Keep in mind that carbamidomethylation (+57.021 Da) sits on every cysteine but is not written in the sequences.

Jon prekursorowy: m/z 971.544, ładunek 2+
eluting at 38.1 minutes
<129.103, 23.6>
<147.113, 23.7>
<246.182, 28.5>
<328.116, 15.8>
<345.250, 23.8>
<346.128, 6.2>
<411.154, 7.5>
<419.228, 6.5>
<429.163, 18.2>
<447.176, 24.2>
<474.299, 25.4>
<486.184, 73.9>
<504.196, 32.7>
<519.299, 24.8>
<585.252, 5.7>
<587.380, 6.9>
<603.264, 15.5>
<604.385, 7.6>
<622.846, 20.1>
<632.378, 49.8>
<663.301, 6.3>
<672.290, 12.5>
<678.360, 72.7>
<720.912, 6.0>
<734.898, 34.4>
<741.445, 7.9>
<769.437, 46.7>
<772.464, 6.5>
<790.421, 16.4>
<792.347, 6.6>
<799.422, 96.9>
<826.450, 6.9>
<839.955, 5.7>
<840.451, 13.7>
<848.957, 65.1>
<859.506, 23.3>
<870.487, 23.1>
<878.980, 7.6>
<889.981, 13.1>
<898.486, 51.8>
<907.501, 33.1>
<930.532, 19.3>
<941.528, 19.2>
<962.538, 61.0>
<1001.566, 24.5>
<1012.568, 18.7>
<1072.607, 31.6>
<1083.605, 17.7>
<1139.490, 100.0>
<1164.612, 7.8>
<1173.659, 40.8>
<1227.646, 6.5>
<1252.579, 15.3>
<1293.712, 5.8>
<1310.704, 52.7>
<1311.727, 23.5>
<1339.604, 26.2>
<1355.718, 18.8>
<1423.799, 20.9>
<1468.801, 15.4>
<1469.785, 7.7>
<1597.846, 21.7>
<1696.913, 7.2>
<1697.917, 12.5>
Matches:
1. KGYGLLHTAAASGQIEVVK (prob. 99%)
Modifications: none
Calculated monoisotopic mass: 1941.0684 Da
Cleavages seen: 16 of 18
Source protein: Serine/threonine-protein phosphatase 6 regulatory ankyrin repeat subunit C (ANKRD52, Q8NB46)
Residues: 205-223
Order not fixed by the main ion series: Y3-L5
Explained peaks: {"y1-H2O": 129.103, "y1": 147.113, "y2": 246.182, "y3": 345.250, "y4": 474.299, "b5": 519.299, "y5": 587.380, "a6": 604.385, "b6": 632.378, "b14++": 678.360, "b15++": 734.898, "a7": 741.445, "b7": 769.437, "y7": 772.464, "b16-H2O++": 790.421, "b16++": 799.422, "b17-H2O++": 839.955, "b17-NH3++": 840.451, "b17++": 848.957, "y8": 859.506, "b8": 870.487, "y17++": 878.980, "b18-NH3++": 889.981, "b18++": 898.486, "y18++": 907.501, "y9": 930.532, "b9": 941.528, "precursor-H2O++": 962.538, "y10": 1001.566, "b10": 1012.568, "y11": 1072.607, "b11": 1083.605, "y12": 1173.659, "b13": 1227.646, "y13-NH3": 1293.712, "y13": 1310.704, "b14": 1355.718, "y14": 1423.799, "b15": 1468.801, "b16": 1597.846, "b17": 1696.913, "b17 13C": 1697.917}

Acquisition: Source organism: Homo sapiens. Protein cleavage by trypsin. Fragmented by HCD.